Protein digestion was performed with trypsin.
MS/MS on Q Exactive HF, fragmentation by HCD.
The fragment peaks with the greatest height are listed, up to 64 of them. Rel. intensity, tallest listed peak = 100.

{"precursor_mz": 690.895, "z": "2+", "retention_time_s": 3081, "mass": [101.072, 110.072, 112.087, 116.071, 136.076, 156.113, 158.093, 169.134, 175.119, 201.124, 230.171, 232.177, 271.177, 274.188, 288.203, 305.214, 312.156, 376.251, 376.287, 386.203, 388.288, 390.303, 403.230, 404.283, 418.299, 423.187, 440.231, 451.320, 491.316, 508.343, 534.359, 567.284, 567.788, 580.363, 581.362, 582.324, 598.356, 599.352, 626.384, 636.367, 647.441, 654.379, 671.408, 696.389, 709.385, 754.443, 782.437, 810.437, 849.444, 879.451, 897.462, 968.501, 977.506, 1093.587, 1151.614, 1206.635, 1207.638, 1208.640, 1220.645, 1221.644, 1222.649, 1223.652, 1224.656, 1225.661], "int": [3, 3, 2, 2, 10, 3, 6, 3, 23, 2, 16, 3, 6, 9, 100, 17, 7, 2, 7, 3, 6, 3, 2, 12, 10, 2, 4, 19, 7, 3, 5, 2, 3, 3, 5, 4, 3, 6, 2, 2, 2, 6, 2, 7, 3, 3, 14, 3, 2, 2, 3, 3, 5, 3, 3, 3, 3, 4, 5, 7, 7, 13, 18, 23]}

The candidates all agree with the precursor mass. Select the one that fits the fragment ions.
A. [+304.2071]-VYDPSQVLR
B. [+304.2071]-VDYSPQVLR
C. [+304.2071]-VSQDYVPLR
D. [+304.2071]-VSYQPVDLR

The answer is D, [+304.2071]-VSYQPVDLR.

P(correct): 0.99
Labelled peaks: 101.072 [immonium Q], 112.087 [immonium R-NH3], 136.076 [immonium Y], 158.093 [y1-NH3], 175.119 [y1], 271.177 [y2-NH3], 288.203 [y2], 305.214 [intact tag], 312.156 [internal-PVD], 376.287 [a1], 386.203 [y3-NH3], 403.230 [y3], 404.283 [b1], 491.316 [b2], 582.324 [y5-NH3], 599.352 [y5], 626.384 [a3], 636.367 [b3-H2O], 654.379 [b3], 754.443 [a4], 782.437 [b4], 977.506 [y8], 1093.587 [b7]